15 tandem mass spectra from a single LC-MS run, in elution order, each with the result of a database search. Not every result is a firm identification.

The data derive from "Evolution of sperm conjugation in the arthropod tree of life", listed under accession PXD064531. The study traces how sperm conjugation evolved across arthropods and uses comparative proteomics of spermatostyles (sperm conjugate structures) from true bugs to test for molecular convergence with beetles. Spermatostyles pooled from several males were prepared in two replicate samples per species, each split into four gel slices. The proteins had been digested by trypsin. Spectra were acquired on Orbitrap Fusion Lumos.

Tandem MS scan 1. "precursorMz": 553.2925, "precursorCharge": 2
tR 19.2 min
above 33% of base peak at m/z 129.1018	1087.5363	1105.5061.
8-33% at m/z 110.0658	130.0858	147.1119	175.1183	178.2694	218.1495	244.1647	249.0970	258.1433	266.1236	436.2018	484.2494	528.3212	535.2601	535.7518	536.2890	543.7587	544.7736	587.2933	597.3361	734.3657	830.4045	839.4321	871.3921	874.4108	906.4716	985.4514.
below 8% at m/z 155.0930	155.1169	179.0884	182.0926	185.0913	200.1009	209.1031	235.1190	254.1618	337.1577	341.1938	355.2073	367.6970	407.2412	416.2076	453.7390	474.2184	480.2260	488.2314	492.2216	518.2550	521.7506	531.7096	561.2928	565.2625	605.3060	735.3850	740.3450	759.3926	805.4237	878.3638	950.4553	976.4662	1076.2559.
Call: QATAHIEHAK [99%]
Calculated monoisotopic mass: 1104.5676 Da
Mass error: +2.6 ppm
Explained intensity: 25%
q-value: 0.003
Source protein: Dynein heavy chain linker domain-containing protein (g.36593, A0A1B6EJZ7)
Peaks accounted for: 129.1018 (y1-H2O), 130.0858 (y1-NH3), 147.1119 (y1), 182.0926 (b2-H2O), 200.1009 (b2), 218.1495 (y2), 355.2073 (y3), 367.6970 (y6++), 436.2018 (b8-NH3++), 453.7390 (y8++), 480.2260 (b9++), 484.2494 (y4), 492.2216 (b5-NH3), 544.7736 (prec-NH3++), 597.3361 (y5), 605.3060 (b6-NH3), 805.4237 (y7), 871.3921 (b8-NH3), 906.4716 (y8)
Likely also present: HQAHINEQK/2 at m/z 552.78, with 266.1236 (b2), 337.1577 (b3), 474.2184 (b4), 518.2550 (y4), 839.4321 (y7)

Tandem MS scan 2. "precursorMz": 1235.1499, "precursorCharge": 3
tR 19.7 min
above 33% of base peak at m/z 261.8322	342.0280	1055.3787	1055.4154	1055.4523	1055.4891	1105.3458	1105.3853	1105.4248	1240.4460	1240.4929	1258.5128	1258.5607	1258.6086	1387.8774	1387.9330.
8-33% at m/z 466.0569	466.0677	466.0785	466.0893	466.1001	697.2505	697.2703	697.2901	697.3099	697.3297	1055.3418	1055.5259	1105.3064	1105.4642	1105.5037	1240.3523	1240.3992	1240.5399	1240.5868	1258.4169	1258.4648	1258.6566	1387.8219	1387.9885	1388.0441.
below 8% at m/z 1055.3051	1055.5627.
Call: unassigned

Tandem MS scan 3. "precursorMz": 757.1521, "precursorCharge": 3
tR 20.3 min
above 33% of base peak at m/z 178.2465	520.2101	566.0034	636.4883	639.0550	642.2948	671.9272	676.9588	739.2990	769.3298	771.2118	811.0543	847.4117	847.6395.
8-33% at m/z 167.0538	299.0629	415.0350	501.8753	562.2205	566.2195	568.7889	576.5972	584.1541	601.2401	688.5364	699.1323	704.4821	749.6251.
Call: unknown

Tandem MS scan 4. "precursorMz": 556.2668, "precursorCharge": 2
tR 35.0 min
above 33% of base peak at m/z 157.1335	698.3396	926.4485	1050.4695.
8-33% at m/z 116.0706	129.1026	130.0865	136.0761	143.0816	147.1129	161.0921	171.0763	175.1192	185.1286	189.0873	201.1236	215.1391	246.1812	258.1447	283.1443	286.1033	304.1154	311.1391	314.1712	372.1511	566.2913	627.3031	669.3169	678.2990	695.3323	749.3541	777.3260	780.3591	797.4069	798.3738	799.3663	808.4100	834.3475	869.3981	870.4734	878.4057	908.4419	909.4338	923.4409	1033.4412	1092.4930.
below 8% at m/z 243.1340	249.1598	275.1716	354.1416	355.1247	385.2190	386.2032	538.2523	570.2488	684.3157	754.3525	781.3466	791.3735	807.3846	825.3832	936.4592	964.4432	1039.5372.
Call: STDIEYQQK [90%]
Calculated monoisotopic mass: 1110.5193 Da
Mass error: -0.2 ppm
Explained intensity: 26%
Peaks accounted for: 129.1026 (y1-H2O), 130.0865 (y1-NH3), 136.0761 (immonium Y), 147.1129 (y1), 161.0921 (a2), 171.0763 (b2-H2O), 189.0873 (b2), 258.1447 (y2-NH3), 275.1716 (y2), 286.1033 (b3-H2O), 304.1154 (b3), 385.2190 (y3-H2O), 386.2032 (y3-NH3), 566.2913 (y4), 678.2990 (y5-NH3), 695.3323 (y5), 808.4100 (y6), 923.4409 (y7)

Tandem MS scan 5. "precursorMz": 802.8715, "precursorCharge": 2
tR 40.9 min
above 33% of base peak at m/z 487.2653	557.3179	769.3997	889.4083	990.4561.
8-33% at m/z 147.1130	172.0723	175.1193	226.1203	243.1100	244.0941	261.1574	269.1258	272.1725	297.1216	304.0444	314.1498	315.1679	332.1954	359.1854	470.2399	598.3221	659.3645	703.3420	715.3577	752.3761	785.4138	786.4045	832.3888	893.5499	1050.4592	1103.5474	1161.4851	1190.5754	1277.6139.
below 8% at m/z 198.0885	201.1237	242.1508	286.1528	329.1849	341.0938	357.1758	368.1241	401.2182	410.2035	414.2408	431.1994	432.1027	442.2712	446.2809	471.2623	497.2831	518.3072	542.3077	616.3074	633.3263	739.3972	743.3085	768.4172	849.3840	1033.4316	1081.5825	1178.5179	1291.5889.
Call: not identified

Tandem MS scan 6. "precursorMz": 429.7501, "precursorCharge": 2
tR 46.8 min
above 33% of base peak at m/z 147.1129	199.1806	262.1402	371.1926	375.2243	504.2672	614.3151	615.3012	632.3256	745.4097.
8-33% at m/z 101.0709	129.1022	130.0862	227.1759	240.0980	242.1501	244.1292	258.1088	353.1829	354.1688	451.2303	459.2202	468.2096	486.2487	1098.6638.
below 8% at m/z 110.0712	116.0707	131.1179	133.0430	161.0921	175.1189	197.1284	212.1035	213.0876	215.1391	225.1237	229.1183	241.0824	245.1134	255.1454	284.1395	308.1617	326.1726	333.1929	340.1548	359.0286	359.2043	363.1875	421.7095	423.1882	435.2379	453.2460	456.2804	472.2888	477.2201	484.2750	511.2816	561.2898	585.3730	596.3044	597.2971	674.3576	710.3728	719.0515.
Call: LLQEIDK [95%]
Calculated monoisotopic mass: 857.4858 Da
Mass error: -0.2 ppm
Explained intensity: 75%
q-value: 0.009
Peaks accounted for: 101.0709 (immonium Q), 129.1022 (y1-H2O), 130.0862 (y1-NH3), 147.1129 (y1), 199.1806 (a2), 227.1759 (b2), 229.1183 (ID internal), 240.0980 (QE-H2O internal), 242.1501 (LQ internal), 244.1292 (y2-H2O), 245.1134 (y2-NH3), 258.1088 (QE internal), 262.1402 (y2), 353.1829 (LQE-H2O internal), 371.1926 (LQE internal), 375.2243 (y3), 456.2804 (a4), 484.2750 (b4), 504.2672 (y4), 614.3151 (y5-H2O), 615.3012 (y5-NH3), 632.3256 (y5), 745.4097 (y6)

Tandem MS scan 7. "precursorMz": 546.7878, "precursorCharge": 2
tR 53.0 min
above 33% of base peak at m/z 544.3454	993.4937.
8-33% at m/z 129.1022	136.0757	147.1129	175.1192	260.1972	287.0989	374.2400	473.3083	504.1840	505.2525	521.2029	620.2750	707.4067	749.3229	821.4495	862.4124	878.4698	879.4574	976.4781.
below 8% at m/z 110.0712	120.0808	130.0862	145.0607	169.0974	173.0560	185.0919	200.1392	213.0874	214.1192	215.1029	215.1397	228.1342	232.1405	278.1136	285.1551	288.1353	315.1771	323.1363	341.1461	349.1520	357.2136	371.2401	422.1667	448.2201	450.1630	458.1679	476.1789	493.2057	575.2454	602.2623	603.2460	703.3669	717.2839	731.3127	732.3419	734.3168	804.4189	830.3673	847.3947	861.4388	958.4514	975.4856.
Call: none found

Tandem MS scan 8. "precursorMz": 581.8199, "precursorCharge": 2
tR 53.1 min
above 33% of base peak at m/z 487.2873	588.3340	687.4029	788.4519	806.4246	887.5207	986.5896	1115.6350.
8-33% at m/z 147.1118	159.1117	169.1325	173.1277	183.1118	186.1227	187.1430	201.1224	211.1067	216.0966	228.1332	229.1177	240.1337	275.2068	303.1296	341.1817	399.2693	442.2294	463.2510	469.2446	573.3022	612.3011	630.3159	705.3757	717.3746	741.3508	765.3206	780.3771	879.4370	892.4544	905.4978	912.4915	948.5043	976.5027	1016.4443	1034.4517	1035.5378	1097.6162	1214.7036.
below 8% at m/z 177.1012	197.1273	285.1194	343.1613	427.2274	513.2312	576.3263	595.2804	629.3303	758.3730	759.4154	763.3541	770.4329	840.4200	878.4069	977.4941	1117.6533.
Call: GTVVTEISGATK [90%]
Calculated monoisotopic mass: 1161.6241 Da
Mass error: +1.0 ppm
Explained intensity: 12%
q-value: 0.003
Source protein: Xaa-Pro aminopeptidase 1 (g.18511, A0A1B6FBQ8)
Peaks accounted for: 147.1118 (y1), 240.1337 (b3-H2O), 463.2510 (y5), 573.3022 (prec-NH3++), 576.3263 (y6), 705.3757 (y7), 806.4246 (y8), 905.4978 (y9)
Likely also present: LNSTNVEVVTVTPDKK/3 at m/z 581.99, with 228.1332 (b2), 275.2068 (y2), 487.2873 (y4), 588.3340 (y5), 687.4029 (y6), 788.4519 (y7), 887.5207 (y8), 986.5896 (y9), 1115.6350 (y10), 1214.7036 (y11)

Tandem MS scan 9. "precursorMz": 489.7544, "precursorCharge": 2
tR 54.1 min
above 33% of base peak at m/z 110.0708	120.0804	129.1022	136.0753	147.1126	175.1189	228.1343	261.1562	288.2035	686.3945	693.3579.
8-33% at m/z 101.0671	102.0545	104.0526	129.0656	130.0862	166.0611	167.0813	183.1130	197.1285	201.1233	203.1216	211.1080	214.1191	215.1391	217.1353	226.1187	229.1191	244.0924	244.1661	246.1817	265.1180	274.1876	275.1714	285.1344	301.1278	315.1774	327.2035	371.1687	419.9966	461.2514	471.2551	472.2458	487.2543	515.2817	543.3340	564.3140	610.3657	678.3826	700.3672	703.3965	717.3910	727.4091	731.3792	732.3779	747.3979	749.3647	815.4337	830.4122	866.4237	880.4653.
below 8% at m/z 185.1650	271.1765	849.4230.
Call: not identified

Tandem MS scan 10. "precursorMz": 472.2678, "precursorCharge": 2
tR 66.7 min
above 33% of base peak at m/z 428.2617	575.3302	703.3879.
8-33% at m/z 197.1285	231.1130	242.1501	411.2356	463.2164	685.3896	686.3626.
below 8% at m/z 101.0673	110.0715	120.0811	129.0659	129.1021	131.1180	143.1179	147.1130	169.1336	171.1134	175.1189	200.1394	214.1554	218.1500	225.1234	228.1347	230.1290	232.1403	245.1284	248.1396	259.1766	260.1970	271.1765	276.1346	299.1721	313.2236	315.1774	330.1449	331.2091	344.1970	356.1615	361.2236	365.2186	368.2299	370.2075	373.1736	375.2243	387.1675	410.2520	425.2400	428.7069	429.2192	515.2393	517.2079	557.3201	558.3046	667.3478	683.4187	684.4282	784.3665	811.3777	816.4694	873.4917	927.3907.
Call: C[Carbamidomethyl]VPVIDLK [55%] or another sequence or form [45%]
Peaks accounted for: 129.1021 (y1-H2O), 147.1130 (y1), 260.1970 (y2), 375.2243 (y3), 684.4282 (y6)

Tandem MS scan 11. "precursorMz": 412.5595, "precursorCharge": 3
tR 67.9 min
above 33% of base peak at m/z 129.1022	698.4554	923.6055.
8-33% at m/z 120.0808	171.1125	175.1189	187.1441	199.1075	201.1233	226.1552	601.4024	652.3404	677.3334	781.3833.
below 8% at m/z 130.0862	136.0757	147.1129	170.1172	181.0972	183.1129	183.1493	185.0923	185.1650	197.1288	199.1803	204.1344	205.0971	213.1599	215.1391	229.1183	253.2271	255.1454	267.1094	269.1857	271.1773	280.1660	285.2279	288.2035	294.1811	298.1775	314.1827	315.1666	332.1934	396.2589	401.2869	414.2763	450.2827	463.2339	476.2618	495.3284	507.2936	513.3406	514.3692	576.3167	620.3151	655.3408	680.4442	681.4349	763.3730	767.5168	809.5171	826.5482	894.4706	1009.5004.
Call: no confident match

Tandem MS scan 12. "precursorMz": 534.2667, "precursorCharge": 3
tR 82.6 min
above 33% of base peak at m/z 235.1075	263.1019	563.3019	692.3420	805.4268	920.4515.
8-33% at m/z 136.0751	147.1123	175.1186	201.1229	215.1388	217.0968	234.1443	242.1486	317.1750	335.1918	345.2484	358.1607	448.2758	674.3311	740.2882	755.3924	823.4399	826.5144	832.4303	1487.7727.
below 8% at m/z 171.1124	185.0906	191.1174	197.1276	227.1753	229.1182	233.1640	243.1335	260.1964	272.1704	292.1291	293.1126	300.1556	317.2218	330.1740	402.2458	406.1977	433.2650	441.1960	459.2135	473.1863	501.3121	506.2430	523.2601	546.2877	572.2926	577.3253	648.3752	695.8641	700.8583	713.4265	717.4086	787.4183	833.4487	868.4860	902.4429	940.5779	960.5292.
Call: unidentified

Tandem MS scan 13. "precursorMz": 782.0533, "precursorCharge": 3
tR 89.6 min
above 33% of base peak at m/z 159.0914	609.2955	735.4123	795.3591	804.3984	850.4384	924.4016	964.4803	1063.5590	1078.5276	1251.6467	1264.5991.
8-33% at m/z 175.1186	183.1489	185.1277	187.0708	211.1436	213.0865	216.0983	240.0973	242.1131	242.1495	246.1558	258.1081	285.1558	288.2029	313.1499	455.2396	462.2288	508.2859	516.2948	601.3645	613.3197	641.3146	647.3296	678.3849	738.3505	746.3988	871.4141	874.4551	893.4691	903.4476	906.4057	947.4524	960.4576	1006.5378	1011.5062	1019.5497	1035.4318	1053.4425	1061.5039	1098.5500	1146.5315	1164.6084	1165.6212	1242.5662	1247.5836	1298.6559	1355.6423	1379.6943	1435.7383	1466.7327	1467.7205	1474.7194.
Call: LAEQAGFDDVSLSHQVMPMLR [90%]
Calculated monoisotopic mass: 2343.1351 Da
Mass error: +1.3 ppm
Explained intensity: 16%
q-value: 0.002
Peaks accounted for: 175.1186 (y1), 185.1277 (b2), 288.2029 (y2), 516.2948 (y4), 641.3146 (y11-NH3++), 647.3296 (y5), 746.3988 (y6), 874.4551 (y7), 906.4057 (b17-NH3++), 1011.5062 (y8), 1098.5500 (y9), 1298.6559 (y11), 1379.6943 (y12-H2O)
Likely also present: AFVHWYVGEGM[Oxidation]EEGEFSEAR/3 at m/z 782.68, with 246.1558 (y2), 455.2396 (b4), 462.2288 (y4), 609.2955 (y5), 795.3591 (y7), 903.4476 (b7), 924.4016 (y8), 1053.4425 (y9), 1146.5315 (b10)

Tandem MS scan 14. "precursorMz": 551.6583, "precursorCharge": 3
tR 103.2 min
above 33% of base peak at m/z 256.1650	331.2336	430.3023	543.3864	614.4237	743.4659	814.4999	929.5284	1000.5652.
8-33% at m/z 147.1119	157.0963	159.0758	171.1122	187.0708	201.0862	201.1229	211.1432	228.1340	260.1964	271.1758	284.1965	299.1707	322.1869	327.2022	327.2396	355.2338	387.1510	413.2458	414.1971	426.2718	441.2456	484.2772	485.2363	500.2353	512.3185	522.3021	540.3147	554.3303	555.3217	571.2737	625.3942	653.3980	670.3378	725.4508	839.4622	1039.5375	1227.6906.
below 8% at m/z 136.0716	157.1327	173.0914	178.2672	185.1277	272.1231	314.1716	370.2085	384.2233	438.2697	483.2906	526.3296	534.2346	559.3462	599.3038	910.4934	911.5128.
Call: unidentified

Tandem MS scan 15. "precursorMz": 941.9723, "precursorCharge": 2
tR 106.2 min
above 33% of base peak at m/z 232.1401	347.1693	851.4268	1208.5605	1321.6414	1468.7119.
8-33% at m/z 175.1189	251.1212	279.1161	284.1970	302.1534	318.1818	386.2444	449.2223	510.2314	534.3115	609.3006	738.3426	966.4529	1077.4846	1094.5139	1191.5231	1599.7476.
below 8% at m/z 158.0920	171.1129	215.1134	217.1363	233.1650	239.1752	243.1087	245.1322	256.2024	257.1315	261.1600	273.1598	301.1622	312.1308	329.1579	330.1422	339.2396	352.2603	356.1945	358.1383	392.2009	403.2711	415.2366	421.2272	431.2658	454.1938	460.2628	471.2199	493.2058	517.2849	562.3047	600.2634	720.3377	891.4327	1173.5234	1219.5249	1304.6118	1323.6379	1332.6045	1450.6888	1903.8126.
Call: unassigned